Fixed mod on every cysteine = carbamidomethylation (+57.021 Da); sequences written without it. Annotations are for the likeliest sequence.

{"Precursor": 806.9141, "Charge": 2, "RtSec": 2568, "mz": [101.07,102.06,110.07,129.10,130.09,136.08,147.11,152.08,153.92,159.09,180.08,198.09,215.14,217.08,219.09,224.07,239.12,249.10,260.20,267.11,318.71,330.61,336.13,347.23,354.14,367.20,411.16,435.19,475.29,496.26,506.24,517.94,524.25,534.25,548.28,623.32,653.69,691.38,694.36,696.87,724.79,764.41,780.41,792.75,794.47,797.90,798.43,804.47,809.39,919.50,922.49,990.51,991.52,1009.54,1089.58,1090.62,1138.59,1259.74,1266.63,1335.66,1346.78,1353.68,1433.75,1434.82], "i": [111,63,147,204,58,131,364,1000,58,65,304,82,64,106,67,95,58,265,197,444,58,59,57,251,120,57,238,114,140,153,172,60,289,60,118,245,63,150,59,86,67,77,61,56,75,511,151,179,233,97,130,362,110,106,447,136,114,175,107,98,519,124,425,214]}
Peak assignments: y1+ +K at 147.11; y2+ +L at 260.20; y3+ +S at 347.23; y4+ +Q at 475.29; y9+ at 990.51; y10+ +V at 1089.58; y14+ at 1433.75; b1+ +[Acetyl]-H at 180.08; b2+ +S at 267.11; b3+ +S at 354.14; b4+ +G at 411.16; b5+ +I at 524.25; b6+ +V at 623.32; b7+ +A at 694.36; b8+ +D at 809.39; y1-H2O+ at 129.10; y1-NH3+ at 130.09; b2-H2O+ at 249.10; b3-H2O+ at 336.13; b5-H2O+ at 506.24; a1+ at 152.08; a2+ at 239.12; p-H2O++ at 797.90; int. SE at 217.08; imm(Q) at 101.07; imm(E) at 102.06; imm(H) at 110.07
Ranked matches:
1. [Acetyl]-HSSGIVADLSEQSLK - 99%
Elemental formula: C68H113N19O26 | Calculated monoisotopic mass: 1611.8104 Da | Mass error: +2.0 ppm | Source protein: Protein phosphatase 1 regulatory subunit 7 (PPP1R7, Q15435) | Protein positions: 35-49

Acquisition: The sample was obtained from Homo sapiens. The proteins were cleaved with trypsin. Fragmentation was done with HCD.